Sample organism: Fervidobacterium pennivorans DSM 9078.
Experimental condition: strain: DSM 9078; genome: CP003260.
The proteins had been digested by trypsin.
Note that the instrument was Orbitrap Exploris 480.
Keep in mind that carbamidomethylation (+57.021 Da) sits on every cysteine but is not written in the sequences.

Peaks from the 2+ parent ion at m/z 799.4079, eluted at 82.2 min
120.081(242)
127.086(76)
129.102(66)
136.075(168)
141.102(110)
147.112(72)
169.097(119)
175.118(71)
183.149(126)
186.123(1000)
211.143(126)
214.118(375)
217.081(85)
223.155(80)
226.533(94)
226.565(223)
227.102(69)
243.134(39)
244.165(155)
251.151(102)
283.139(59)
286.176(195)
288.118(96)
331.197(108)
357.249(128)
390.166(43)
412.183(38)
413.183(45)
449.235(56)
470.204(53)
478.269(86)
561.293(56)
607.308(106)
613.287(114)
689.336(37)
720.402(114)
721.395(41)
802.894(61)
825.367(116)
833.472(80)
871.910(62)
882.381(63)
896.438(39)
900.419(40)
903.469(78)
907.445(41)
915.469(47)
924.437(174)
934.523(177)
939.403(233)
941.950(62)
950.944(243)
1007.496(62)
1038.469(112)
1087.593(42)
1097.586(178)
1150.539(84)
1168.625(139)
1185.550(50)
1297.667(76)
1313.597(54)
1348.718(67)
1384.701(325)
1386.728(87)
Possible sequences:
  NVSEAYTILEFSPK [99%]
Elemental formula: C73H112N16O24
Calculated mass: 1596.8035 Da
Error: -1.4 ppm
Intensity explained: 49%
Protein: Large ribosomal subunit protein uL22 (rplV, H9UD92)
Location: 56-69
Order not shown by the fragments: N1-V2
Annotation:
| m/z | ion |
|---|---|
| 147.112 | y1 |
| 244.165 | y2 |
| 331.197 | y3 |
| 478.269 | y4 |
| 607.308 | y5 |
| 833.472 | y7 |
| 934.523 | y8 |
| 1097.586 | y9 |
| 1168.625 | y10 |
| 1297.667 | y11 |
| 1384.701 | y12 |
| 214.118 | b2 |
| 129.102 | y1-18 |
| 283.139 | b3-18 |
| 412.183 | b4-18 |
| 186.123 | a2 |
| 217.081 | int. SE |
| 243.134 | int. LE |
| 288.118 | int. SEA |
| 120.081 | Imm-F |
| 136.075 | Imm-Y |